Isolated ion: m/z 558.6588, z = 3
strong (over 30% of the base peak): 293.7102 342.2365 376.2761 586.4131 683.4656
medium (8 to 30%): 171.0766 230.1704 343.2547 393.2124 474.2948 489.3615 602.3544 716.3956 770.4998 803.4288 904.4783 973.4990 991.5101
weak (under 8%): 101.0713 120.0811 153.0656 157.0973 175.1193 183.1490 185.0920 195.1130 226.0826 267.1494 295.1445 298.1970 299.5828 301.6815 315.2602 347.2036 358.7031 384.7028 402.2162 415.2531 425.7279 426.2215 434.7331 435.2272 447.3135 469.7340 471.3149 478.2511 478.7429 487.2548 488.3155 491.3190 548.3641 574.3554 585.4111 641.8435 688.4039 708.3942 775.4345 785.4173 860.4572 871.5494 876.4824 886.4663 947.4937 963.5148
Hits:
- [TMT6plex]-LMQNSTSPPLK[TMT6plex] (very high, 99%)
Molecular formula: C68[13C]8H130N16[15N]2O21S; Calculated monoisotopic mass: 1672.9588 Da; Share of listed intensity explained: 78%; Observed mass: 1672.955 Da; Stretches of unproven order: none
Labelled peaks: Imm-Q = 101.0713; int SP-CO = 157.0973; int SP = 185.0920; int PP = 195.1130; intact tag = 230.1704; y3 2+ = 293.7102; a1 = 315.2602; y4 2+ = 342.2365; b1 = 343.2547; y1 = 376.2761; b2 = 474.2948; y2 = 489.3615; a3 = 574.3554; y3 = 586.4131; b3 = 602.3544; y4 = 683.4656; a4 = 688.4039; b4 = 716.3956; y5 = 770.4998; a5 = 775.4345; b5-H2O = 785.4173; b5 = 803.4288; y6 = 871.5494; a6 = 876.4824; b6-H2O = 886.4663; b6 = 904.4783; a7 = 963.5148; b7-H2O = 973.4990; b7 = 991.5101

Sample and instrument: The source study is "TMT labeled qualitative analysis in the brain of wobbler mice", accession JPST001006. The analysed material came from Mus musculus. Sample details: material: brain; tmt mix: wobbler and wild type; fraction: 5. The sample was digested using trypsin. Recorded on Q Exactive.